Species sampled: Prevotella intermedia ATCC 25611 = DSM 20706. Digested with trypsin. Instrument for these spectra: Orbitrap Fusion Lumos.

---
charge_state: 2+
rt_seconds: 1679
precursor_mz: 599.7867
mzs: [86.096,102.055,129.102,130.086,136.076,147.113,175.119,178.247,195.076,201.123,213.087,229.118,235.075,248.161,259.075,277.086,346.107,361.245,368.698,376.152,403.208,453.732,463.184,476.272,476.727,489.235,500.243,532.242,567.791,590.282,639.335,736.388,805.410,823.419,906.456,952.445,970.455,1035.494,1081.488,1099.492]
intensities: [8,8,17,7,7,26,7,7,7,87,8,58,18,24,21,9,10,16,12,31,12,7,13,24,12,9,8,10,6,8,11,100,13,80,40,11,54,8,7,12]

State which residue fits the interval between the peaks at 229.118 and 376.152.
The two peaks differ by 147.034; this matches methionine (M) with oxidation, residue mass 147.035.

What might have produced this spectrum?
VEM[+15.9949]SPYDLTK
How sure: firm, 99%
Other candidates: none

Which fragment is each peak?
| m/z | ion |
|---|---|
| 147.113 | y(1) |
| 248.161 | y(2) |
| 361.245 | y(3) |
| 476.272 | y(4) |
| 639.335 | y(5) |
| 736.388 | y(6) |
| 368.698 | y(6)^2+ |
| 823.419 | y(7) |
| 970.455 | y(8) |
| 1099.492 | y(9) |
| 229.118 | b(2) |
| 376.152 | b(3) |
| 463.184 | b(4) |
| 129.102 | y(1)-H2O |
| 130.086 | y(1)-NH3 |
| 805.410 | y(7)-H2O |
| 403.208 | y(7)-H2O^2+ |
| 906.456 | y(8)-CH4SO |
| 952.445 | y(8)-H2O |
| 476.727 | y(8)-H2O^2+ |
| 1035.494 | y(9)-CH4SO |
| 1081.488 | y(9)-H2O |
| 201.123 | a(2) |
| 567.791 | precursor-CH4SO^2+ |
| 235.075 | int(M[+15.9949]S) |
| 259.075 | int(EM[+15.9949]-H2O) |
| 277.086 | int(EM[+15.9949]) |
| 489.235 | int(PYDL) |
| 590.282 | int(PYDLT) |
| 86.096 | imm. L/I |
| 102.055 | imm. E |
| 136.076 | imm. Y |